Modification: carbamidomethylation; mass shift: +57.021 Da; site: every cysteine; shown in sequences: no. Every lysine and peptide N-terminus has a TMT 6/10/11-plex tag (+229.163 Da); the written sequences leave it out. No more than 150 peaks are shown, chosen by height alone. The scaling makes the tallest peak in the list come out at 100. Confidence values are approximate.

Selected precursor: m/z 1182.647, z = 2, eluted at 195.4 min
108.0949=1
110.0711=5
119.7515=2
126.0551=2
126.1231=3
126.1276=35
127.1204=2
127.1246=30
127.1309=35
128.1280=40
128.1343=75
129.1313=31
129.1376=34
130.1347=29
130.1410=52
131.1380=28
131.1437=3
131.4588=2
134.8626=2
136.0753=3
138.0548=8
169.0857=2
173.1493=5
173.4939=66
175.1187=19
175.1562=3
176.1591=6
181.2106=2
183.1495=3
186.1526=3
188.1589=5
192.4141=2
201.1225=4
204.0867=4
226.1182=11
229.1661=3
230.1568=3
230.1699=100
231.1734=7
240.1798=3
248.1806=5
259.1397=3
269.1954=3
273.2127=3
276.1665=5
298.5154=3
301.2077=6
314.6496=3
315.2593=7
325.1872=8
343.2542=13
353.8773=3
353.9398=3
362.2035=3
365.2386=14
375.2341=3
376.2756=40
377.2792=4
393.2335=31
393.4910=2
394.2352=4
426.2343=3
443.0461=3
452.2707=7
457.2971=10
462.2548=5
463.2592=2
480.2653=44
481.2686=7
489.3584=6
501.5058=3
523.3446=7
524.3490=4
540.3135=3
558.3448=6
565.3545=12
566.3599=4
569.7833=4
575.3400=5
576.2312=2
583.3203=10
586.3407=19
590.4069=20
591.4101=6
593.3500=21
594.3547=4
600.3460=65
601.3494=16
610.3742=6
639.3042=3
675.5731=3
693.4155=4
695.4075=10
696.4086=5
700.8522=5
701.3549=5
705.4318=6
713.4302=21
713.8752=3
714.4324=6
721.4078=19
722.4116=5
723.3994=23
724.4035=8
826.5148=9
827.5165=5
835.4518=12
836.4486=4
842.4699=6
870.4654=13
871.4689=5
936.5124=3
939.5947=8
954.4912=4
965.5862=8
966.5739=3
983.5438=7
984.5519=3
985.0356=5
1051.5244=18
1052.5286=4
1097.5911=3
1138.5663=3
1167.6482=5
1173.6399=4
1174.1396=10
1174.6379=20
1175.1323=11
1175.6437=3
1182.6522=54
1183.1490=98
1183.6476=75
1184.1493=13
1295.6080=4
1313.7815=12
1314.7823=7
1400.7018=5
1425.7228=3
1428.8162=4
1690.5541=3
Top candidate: YSIQNTDSSSLLIIPQVTR, firm
Matched intensity: 72% | Bonds covered: 15 of 18 | Measured neutral mass: 2363.279 Da | Order taken from the database: S9-L11, P15-Q16
Annotation: 126.1231 [reporter ion]; 126.1276 [reporter ion]; 127.1204 [reporter ion]; 127.1246 [reporter ion]; 127.1309 [reporter ion]; 128.1280 [reporter ion]; 128.1343 [reporter ion]; 129.1313 [reporter ion]; 129.1376 [reporter ion]; 130.1347 [reporter ion]; 130.1410 [reporter ion]; 131.1380 [reporter ion]; 131.1437 [reporter ion]; 136.0753 [Y immonium]; 175.1187 [y1]; 201.1225 [internal SI]; 226.1182 [internal PQ]; 230.1699 [whole tag]; 231.1734 [whole tag 13C]; 259.1397 [y2-NH3]; 276.1665 [y2]; 325.1872 [internal PQV]; 365.2386 [a1]; 375.2341 [y3]; 393.2335 [b1]; 394.2352 [b1 13C]; 426.2343 [internal PQVT]; 452.2707 [a2]; 462.2548 [b2-H2O]; 463.2592 [b2-H2O 13C]; 480.2653 [b2]; 481.2686 [b2 13C]; 565.3545 [a3]; 566.3599 [a3 13C]; 575.3400 [b3-H2O]; 583.3203 [y5-NH3]; 593.3500 [b3]; 594.3547 [b3 13C]; 600.3460 [y5]; 601.3494 [y5 13C]; 693.4155 [a4]; 713.4302 [y6]; 714.4324 [y6 13C]; 721.4078 [b4]; 722.4116 [b4 13C]; 826.5148 [y7]; 827.5165 [y7 13C]; 835.4518 [b5]; 836.4486 [b5 13C]; 939.5947 [y8]; 1051.5244 [b7]; 1052.5286 [b7 13C]; 1138.5663 [b8]; 1173.6399 [prec-H2O²⁺]; 1174.1396 [prec-NH3²⁺]; 1174.6379 [prec-NH3²⁺ 13C]; 1175.1323 [prec-NH3²⁺ 13C2]; 1175.6437 [prec-NH3²⁺ 13C3]; 1182.6522 [prec²⁺]; 1183.1490 [prec²⁺ 13C]; 1183.6476 [prec²⁺ 13C2]; 1184.1493 [prec²⁺ 13C3]; 1313.7815 [y12]; 1314.7823 [y12 13C]; 1428.8162 [y13]
Apparently also in the isolation window: LNEHFLNTSDFLDTIK (2+, m/z 1183.15): 376.2756 [y1]; 457.2971 [b2]; 489.3584 [y2]; 586.3407 [b3]; 590.4069 [y3]; 705.4318 [y4]; 723.3994 [b4]; 870.4654 [b5]; 965.5862 [y6]; 1097.5911 [b7]; 1167.6482 [y8]; 1400.7018 [b10]

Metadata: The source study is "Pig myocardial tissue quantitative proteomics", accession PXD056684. Source organism: Sus scrofa domesticus. Protease used: trypsin. Spectra were acquired by HCD fragmentation; the instrument was Orbitrap Fusion.